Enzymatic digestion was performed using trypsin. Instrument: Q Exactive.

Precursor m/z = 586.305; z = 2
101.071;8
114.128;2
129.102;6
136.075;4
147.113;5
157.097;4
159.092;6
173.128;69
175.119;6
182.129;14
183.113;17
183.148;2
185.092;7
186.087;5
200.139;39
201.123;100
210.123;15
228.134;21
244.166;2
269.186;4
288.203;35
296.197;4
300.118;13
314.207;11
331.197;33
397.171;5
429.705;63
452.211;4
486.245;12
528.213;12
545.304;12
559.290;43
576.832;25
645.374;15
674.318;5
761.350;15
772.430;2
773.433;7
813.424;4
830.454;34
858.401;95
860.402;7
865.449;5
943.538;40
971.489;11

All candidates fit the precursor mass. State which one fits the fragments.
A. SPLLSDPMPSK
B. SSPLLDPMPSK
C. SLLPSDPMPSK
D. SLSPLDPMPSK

The answer is SLLPSDPMPSK, option C. How many b and y ions match? 6 for A, 4 for B, 11 for C and 7 for D.

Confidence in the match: confident
Assigned peaks:
b2	201.12
y8	858.40
a2	173.13
y8++	429.71
y5	559.29
y3	331.20
b2-H2O	183.11
y7	761.35
int(PSD)	300.12
y9++	486.25
int(PSDPM)	528.21
b3	314.21
y9	971.49
int(PS)	185.09
y1-H2O	129.10
y1	147.11
int(PSDP)	397.17
y6	674.32
int(PS-CO)	157.10
b3-H2O	296.20